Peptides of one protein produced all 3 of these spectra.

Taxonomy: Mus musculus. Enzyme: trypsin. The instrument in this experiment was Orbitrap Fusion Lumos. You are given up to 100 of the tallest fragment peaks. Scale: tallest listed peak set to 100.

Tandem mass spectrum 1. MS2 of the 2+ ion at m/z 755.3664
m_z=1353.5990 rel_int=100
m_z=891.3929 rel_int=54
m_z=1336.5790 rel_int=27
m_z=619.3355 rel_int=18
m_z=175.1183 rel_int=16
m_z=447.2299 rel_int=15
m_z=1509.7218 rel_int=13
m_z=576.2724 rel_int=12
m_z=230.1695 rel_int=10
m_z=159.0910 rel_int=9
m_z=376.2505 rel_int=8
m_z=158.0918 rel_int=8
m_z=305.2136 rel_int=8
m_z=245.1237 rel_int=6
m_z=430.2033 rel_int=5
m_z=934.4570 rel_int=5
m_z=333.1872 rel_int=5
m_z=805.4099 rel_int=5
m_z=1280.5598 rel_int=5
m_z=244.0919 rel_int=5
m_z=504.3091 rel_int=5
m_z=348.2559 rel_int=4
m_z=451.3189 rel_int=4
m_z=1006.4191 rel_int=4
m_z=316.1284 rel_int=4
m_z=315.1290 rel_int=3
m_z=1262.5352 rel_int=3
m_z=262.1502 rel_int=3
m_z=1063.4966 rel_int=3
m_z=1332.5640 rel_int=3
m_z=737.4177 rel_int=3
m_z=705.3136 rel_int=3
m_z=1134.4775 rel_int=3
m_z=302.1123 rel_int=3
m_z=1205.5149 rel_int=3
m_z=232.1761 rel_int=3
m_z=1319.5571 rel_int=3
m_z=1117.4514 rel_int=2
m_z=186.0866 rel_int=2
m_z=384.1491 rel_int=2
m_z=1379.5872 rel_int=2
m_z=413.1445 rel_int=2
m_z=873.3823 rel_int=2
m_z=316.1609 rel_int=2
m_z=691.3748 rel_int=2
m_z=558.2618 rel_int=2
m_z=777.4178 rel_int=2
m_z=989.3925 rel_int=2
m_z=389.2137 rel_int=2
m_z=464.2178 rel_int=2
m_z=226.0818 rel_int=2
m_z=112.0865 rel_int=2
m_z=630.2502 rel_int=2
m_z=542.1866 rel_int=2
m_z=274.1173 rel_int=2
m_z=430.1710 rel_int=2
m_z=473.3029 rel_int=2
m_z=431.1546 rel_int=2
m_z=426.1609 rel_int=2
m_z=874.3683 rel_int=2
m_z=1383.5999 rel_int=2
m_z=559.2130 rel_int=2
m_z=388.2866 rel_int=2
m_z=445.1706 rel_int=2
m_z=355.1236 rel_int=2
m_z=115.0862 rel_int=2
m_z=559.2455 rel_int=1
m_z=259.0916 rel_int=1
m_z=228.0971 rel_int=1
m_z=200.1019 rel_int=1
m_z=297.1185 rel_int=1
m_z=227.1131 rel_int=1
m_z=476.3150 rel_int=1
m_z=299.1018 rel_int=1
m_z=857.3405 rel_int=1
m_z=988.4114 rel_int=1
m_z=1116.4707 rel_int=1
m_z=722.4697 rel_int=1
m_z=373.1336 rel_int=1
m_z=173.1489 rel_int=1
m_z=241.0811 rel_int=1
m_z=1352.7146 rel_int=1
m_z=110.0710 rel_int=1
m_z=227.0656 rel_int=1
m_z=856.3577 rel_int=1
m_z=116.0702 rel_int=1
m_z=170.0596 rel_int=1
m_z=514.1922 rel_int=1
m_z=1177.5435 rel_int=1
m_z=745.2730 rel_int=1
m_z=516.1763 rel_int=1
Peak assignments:
| m/z | ion |
|---|---|
| 112.09 | imm R-NH3 |
| 158.09 | y1-NH3 |
| 159.09 | imm W |
| 175.12 | y1 |
| 186.09 | internal-NA |
| 241.08 | internal-EE-H2O |
| 244.09 | internal-QD |
| 245.12 | y2-NH3 |
| 259.09 | internal-EE |
| 262.15 | y2 |
| 274.12 | internal-DW-CO |
| 297.12 | internal-ENA-H2O |
| 302.11 | internal-DW |
| 305.21 | intact tag |
| 315.13 | internal-ENA |
| 316.13 | internal-WE |
| 316.16 | y3-NH3 |
| 333.19 | y3 |
| 348.26 | a1 |
| 355.12 | internal-EEN-H2O |
| 373.13 | internal-EEN |
| 376.25 | b1 |
| 413.14 | internal-DWE-H2O |
| 430.17 | internal-QDW |
| 430.20 | y4-NH3 |
| 431.15 | internal-DWE |
| 445.17 | internal-WEE |
| 447.23 | y4 |
| 476.32 | a2 |
| 504.31 | b2 |
| 558.26 | y5-H2O |
| 559.21 | internal-QDWE |
| 559.25 | y5-NH3 |
| 576.27 | y5 |
| 619.34 | b3 |
| 705.31 | y6 |
| 777.42 | a4 |
| 805.41 | b4 |
| 873.38 | y7-H2O |
| 874.37 | y7-NH3 |
| 891.39 | y7 |
| 934.46 | b5 |
| 988.41 | y8-H2O |
| 989.39 | y8-NH3 |
| 1006.42 | y8 |
| 1063.50 | b6 |
| 1116.47 | y9-H2O |
| 1117.45 | y9-NH3 |
| 1134.48 | y9 |
| 1177.54 | b7 |
| 1509.72 | precursor |
Top candidate: [TMTpro]-AQDWEENASR (prob. 99%)

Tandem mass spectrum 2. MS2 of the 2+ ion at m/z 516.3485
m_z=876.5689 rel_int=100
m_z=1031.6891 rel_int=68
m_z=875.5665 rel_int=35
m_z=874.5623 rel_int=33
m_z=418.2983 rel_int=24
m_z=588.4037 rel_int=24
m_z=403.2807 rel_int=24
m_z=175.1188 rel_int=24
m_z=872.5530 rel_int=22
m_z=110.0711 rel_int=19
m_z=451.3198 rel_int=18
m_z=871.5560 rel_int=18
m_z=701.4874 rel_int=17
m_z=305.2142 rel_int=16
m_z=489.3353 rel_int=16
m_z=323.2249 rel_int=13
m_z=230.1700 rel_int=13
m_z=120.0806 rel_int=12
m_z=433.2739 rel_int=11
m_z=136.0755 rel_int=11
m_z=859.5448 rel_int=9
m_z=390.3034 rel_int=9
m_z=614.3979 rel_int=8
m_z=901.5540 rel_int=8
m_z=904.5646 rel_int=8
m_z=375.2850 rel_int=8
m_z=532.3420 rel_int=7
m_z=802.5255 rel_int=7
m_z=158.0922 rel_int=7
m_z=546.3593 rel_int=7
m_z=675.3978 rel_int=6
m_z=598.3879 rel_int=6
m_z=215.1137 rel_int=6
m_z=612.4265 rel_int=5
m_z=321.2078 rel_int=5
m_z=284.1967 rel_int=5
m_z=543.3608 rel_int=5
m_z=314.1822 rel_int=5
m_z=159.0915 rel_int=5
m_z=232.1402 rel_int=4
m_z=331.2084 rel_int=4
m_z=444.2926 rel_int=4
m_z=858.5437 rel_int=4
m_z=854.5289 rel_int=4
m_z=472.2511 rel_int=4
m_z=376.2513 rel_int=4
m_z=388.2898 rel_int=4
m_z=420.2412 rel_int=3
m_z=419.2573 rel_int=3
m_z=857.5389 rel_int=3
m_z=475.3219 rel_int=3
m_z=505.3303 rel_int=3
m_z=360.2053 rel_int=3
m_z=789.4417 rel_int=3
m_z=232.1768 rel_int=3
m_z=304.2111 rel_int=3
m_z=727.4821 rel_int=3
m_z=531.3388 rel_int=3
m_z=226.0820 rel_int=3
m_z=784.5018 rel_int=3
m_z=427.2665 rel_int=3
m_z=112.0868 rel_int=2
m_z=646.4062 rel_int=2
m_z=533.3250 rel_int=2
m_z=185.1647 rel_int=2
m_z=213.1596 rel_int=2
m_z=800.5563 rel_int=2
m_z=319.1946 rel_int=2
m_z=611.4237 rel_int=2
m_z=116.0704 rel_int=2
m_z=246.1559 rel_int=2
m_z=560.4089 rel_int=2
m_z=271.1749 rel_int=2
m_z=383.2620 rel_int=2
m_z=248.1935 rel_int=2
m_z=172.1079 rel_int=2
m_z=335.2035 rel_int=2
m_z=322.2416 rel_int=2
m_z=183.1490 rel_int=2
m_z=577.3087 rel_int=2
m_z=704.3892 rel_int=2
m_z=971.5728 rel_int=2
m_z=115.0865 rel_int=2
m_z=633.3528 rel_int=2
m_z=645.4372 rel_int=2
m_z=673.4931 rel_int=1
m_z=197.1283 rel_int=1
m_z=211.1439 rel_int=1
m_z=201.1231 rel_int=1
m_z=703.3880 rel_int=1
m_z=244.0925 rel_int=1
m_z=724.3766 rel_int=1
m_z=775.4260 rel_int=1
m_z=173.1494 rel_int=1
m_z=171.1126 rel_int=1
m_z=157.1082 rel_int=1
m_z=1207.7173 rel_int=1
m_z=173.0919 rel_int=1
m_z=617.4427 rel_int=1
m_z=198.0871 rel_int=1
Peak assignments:
| m/z | ion |
|---|---|
| 112.09 | imm R-NH3 |
| 157.11 | y1-H2O |
| 158.09 | y1-NH3 |
| 175.12 | y1 |
| 215.11 | y2-NH3 |
| 232.14 | y2 |
| 284.20 | internal-AVL |
| 305.21 | intact tag |
| 314.18 | y3-NH3 |
| 331.21 | y3 |
| 383.26 | internal-AVLV |
| 390.30 | a1 |
| 418.30 | b1 |
| 427.27 | y4-NH3 |
| 444.29 | y4 |
| 489.34 | b2 |
| 543.36 | y5 |
| 560.41 | a3 |
| 588.40 | b3 |
| 614.40 | y6 |
| 673.49 | a4 |
| 701.49 | b4 |
| 800.56 | b5 |
| 1031.69 | precursor |
Top candidate: [TMTpro]-LAVLVGR (prob. 99%)

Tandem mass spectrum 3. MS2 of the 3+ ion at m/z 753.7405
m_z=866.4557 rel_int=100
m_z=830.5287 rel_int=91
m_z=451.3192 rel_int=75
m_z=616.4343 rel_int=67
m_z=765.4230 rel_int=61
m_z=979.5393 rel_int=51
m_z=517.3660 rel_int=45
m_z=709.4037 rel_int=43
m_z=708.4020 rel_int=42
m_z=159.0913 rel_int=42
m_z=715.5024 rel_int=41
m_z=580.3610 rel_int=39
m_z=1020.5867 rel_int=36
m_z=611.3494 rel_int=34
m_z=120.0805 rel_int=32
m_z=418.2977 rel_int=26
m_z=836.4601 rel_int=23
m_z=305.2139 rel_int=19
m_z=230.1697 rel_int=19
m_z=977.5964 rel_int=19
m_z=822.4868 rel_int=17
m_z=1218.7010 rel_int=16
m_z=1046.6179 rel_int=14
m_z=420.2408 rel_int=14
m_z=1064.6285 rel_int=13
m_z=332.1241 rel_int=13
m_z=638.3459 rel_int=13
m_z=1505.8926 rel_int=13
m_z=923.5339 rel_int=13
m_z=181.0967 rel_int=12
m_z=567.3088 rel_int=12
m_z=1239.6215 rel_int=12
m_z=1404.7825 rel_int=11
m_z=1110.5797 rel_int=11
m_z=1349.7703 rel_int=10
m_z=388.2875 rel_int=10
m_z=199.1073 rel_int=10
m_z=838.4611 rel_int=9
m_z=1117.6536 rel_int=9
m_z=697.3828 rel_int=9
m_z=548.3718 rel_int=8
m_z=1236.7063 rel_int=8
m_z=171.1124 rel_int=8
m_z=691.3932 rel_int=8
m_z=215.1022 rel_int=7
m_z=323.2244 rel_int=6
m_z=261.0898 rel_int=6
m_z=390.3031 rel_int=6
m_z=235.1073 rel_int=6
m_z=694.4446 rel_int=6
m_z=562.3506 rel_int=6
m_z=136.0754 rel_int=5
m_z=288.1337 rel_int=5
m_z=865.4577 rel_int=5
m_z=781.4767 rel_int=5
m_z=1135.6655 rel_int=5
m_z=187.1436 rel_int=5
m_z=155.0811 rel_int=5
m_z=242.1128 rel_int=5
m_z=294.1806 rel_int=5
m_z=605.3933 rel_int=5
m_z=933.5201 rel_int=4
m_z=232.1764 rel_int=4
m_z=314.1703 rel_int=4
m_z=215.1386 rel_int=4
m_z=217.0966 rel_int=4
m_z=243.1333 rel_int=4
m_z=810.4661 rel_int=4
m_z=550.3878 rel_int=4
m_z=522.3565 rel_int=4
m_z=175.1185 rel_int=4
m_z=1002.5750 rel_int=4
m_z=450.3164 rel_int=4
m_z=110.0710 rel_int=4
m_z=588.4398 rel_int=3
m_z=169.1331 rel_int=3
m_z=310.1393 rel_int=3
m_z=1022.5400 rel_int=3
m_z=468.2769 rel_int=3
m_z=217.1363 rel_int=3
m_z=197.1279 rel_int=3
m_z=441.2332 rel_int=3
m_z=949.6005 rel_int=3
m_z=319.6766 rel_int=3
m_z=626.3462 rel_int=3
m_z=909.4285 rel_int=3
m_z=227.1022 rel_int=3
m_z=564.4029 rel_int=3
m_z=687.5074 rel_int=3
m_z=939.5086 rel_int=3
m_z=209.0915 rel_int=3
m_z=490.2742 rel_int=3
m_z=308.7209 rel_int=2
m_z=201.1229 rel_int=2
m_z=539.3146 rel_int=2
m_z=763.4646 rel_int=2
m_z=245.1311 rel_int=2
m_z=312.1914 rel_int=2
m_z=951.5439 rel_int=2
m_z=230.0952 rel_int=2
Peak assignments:
| m/z | ion |
|---|---|
| 120.08 | imm F |
| 294.18 | internal-PTL-H2O |
| 305.21 | intact tag |
| 312.19 | internal-PTL |
| 420.24 | b1 |
| 441.23 | internal-EPTL |
| 451.32 | y1 |
| 539.31 | a2 |
| 562.35 | y2-H2O |
| 567.31 | b2 |
| 580.36 | y2 |
| 638.35 | b3 |
| 691.39 | y3-H2O |
| 697.38 | y9(2+) |
| 709.40 | y3 |
| 822.49 | y4 |
| 838.46 | a5 |
| 866.46 | b5 |
| 923.53 | y5 |
| 951.54 | a6 |
| 979.54 | b6 |
| 1002.58 | y6-H2O |
| 1020.59 | y6 |
| 1110.58 | b7 |
| 1239.62 | b8 |
Top candidate: [TMTpro]-DFADILMEPTLEEK[TMTpro] (prob. 99%)

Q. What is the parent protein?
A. Midasin (Mdn1, A2ANY6).